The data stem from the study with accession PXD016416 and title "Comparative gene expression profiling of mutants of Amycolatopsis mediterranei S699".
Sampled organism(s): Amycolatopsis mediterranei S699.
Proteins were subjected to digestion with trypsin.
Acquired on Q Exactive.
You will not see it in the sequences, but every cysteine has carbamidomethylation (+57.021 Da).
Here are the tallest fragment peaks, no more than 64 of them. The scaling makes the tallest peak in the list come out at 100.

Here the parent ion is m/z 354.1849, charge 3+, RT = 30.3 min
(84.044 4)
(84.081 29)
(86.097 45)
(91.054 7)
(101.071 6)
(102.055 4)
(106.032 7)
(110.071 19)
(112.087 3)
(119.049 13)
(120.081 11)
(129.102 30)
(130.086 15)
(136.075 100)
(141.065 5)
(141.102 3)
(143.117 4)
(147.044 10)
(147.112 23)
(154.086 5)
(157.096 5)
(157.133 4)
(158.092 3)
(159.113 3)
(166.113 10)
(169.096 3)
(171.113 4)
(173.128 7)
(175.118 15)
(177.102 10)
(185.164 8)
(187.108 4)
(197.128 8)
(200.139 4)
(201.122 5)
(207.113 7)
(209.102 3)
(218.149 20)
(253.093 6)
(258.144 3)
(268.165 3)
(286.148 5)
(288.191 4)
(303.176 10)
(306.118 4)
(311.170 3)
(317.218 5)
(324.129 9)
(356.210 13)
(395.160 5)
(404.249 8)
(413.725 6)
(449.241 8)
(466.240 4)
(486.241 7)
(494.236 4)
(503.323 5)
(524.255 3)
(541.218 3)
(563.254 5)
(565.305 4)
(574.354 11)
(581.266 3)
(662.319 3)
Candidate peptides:
#1 YADHAVSVAK (prob. 99%)
Molecular formula: C47H73N13O15
Monoisotopic mass: 1059.5349 Da
Precursor error: -1.9 ppm
Backbone bonds with an ion: 9 of 9
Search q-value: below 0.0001
Protein: Phosphate-specific transport system accessory protein PhoU (RAM_46175, A0A9R0UEB2)
Position in protein: 193-202
Species: Amycolatopsis mediterranei
Measured neutral mass: 1059.533 Da
Residues the ladder does not order: none
Interpreted peaks: 136.075 imm Y; 129.102 y1-H2O; 84.081 imm K-NH3; 147.112 y1; 218.149 y2; 110.071 imm H; 130.086 y1-NH3; 356.210 y7++; 574.354 y6; 324.129 int. ADH; 449.241 y9++; 404.249 y4; 207.113 a2; 253.093 int. DH; 413.725 y8++; 317.218 y3; 503.323 y5; 201.122 y2-NH3; 143.117 int. AV-CO; 200.139 y2-H2O; 171.113 int. AV; 187.108 int. VS; 159.113 y3++; 209.102 int. HA; 258.144 int. AVS; 169.096 int. VS-H2O